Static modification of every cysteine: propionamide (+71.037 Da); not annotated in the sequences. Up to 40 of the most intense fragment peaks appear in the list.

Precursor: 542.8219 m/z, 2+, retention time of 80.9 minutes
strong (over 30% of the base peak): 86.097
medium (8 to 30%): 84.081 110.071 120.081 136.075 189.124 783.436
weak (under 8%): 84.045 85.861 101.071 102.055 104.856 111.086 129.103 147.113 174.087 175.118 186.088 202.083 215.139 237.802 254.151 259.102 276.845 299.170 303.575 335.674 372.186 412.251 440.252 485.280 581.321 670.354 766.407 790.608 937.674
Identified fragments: 84.05 -> imm. Q-NH3, 86.10 -> imm. L/I, 101.07 -> imm. Q, 174.09 -> a2, 186.09 -> internal-GQ, 189.12 -> y2, 202.08 -> b2, 259.10 -> b3, 299.17 -> internal-IGQ, 372.19 -> b4, 670.35 -> b7, 766.41 -> b8-NH3, 783.44 -> b8
Peptide: NSGLIGQLLVA
P(correct): 99%
Molecular formula: C48H85N13O15 | Matched intensity: 58% | Bond coverage: 6 of 10 | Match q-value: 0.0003 | From protein: D-ribitol-5-phosphate cytidylyltransferase (CRPPA, E1BCH6) | Taxon: Bos taurus | Measured neutral mass: 1083.629 Da

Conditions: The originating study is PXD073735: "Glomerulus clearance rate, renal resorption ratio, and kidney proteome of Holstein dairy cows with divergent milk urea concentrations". Sample from Bos taurus. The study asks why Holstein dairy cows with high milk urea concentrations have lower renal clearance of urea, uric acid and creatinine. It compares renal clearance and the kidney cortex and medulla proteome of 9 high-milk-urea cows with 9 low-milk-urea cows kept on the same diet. Recorded for this sample: strain: German Holstein; material: kidney cortex and medulla; medium: total mixed ration, 15% crude protein. The protease here was trypsin. For these measurements the instrument was Q Exactive HF.